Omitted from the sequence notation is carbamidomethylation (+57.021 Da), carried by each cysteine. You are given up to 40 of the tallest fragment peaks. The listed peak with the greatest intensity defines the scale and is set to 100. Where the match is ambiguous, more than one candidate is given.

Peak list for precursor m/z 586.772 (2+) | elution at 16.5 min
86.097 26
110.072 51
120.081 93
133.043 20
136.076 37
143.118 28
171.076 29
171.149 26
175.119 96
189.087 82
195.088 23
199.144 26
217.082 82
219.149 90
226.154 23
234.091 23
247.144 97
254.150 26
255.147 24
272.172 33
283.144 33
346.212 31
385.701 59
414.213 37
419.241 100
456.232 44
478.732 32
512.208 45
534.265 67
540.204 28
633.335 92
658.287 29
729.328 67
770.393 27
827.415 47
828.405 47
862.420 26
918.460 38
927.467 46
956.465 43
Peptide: SEEGHVDFPR
How sure: 99%
Modifications: none; Formula: C50H73N15O18; Monoisotopic mass: 1171.5258 Da; Bond coverage: 8 of 9; Protein: Peptidase, M19 (Membrane dipeptidase) family (MXAN_3273, Q1D7A1); Location: 51-60; Taxon: Myxococcus xanthus
Annotated peaks:
86.097 26 ?
110.072 51 imm H
120.081 93 imm F
133.043 20 ?
136.076 37 ?
143.118 28 ?
171.076 29 ?
171.149 26 ?
175.119 96 y1
189.087 82 a2
195.088 23 int. GH
199.144 26 ?
217.082 82 b2
219.149 90 ?
226.154 23 ?
234.091 23 ?
247.144 97 ?
254.150 26 ?
255.147 24 y2-17
272.172 33 y2
283.144 33 ?
346.212 31 ?
385.701 59 y6^2
414.213 37 y7^2
419.241 100 y3
456.232 44 ?
478.732 32 y8^2
512.208 45 a5
534.265 67 y4
540.204 28 b5
633.335 92 y5
658.287 29 ?
729.328 67 ?
770.393 27 y6
827.415 47 y7
828.405 47 ?
862.420 26 ?
918.460 38 ?
927.467 46 ?
956.465 43 y8

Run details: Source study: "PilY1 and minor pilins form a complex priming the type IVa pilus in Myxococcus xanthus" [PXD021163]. organism=Myxococcus xanthus DK 1622. Conditions of this sample: strain: DK1622 derivative. The proteins underwent trypsin digestion. Data acquired on Q Exactive.